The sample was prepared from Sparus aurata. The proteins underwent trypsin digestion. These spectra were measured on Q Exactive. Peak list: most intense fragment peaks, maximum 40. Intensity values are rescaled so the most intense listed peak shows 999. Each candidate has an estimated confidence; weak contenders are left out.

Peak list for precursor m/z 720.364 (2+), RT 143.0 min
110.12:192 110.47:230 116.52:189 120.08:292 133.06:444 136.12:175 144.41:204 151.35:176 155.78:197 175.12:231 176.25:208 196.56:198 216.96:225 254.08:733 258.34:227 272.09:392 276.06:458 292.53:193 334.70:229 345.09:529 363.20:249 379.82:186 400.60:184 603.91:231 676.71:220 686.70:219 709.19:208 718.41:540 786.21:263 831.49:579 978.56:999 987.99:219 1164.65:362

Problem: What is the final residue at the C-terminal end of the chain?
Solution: Arginine, i.e. R.

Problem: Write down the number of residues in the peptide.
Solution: 12 residues.

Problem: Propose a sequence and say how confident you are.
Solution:
1) DC[+57.0215]SVFIEILSTR [very high]

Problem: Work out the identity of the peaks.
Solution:
175.12  y1
363.20  y3
718.41  y6
831.49  y7
978.56  y8
1164.65  y10
276.06  b2
345.09  b3-H2O
120.08  imm. F

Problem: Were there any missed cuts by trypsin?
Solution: There are none.

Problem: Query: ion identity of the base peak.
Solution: Ion: y8. m/z: 978.56. Corresponds to the last 8 residues (FIEILSTR), charge 1+.

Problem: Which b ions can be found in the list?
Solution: b2.